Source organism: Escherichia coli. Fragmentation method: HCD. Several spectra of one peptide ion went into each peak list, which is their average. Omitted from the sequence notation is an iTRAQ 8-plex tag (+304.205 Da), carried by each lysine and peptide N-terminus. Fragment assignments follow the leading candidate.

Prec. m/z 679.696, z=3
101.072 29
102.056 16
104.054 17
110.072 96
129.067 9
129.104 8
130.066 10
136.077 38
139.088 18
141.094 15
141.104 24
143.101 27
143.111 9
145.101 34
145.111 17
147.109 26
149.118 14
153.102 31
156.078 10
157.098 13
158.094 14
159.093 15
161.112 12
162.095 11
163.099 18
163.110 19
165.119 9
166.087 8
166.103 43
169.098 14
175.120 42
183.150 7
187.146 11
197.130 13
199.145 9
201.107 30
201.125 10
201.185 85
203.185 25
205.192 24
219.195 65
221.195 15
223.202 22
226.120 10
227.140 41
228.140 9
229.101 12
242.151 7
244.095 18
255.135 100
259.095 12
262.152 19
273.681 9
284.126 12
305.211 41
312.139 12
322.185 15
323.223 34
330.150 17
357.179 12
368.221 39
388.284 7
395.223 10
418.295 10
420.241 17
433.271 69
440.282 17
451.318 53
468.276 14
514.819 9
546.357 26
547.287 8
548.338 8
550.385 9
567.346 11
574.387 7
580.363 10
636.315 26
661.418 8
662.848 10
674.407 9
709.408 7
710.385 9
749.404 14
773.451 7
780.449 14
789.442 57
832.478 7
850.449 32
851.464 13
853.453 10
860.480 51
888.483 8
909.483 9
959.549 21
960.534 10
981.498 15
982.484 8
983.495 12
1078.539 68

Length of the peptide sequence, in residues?
The peptide has 15 residues.

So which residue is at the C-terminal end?
Arginine, R.

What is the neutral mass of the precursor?
Neutral mass = 3 × (m/z − 1.00728) = 2036.066 Da.

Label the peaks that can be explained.
101.072 [imm Q], 102.056 [imm E], 104.054 [imm M], 158.094 [y1-NH3], 175.120 [y1], 226.120 [y3^2+], 305.211 [cleaved tag], 312.139 [internal-PMT-H2O], 322.185 [y2], 330.150 [internal-PMT], 357.179 [internal-LQD], 433.271 [b1], 546.357 [b2], 636.315 [y5], 674.407 [b3], 749.404 [y6], 789.442 [b4], 832.478 [a5], 850.449 [y7], 851.464 [y7 iso1], 860.480 [b5], 959.549 [b6], 981.498 [y8], 1078.539 [y9]

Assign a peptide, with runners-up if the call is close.
1. QLQDAVPMTLGQEFR	99%

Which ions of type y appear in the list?
y1, y2, y3, y5, y6, y7, y8 and y9.

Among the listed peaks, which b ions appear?
b1, b2, b3, b4, b5 and b6.

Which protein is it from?
Aspartate ammonia-lyase (aspA, P0AC38), residues 191 to 205.

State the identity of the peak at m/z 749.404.
m/z 749.404 is labelled y6, which refers to the last 6 residues (LGQEFR), charge 1+.